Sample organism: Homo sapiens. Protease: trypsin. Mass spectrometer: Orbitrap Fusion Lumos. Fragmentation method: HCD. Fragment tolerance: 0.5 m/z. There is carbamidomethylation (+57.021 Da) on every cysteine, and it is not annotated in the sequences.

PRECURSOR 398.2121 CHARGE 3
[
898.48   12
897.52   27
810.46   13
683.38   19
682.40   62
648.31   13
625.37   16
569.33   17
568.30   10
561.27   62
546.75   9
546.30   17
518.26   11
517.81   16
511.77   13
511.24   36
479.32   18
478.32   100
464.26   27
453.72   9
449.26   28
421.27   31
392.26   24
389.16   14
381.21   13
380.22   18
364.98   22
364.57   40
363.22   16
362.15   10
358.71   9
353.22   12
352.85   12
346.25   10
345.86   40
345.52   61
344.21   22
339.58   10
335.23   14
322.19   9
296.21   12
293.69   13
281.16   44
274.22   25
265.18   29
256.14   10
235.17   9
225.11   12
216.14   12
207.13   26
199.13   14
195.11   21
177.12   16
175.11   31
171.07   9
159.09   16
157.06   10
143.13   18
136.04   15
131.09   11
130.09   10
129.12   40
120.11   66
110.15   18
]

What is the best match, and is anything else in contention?
TGHSKGFGFVR
Est. probability: 99%
Not ruled out: -

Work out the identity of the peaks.
m/z 175.11: y1
m/z 274.22: y2
m/z 421.27: y3
m/z 478.32: y4
m/z 625.37: y5
m/z 682.40: y6
m/z 810.46: y7
m/z 897.52: y8
m/z 449.26: y8(2+)
m/z 517.81: y9(2+)
m/z 345.52: y9(3+)
m/z 546.30: y10(2+)
m/z 364.57: y10(3+)
m/z 159.09: b2
m/z 296.21: b3
m/z 511.24: b5
m/z 568.30: b6
m/z 131.09: a2
m/z 256.14: b5(2+) or y2-H2O
m/z 392.26: parent-H2O(3+)
m/z 110.15: Imm-H
m/z 120.11: Imm-F
m/z 479.32: y4 M+1
m/z 683.38: y6 M+1
m/z 898.48: y8 M+1

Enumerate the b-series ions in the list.
b2, b3, b5 and b6.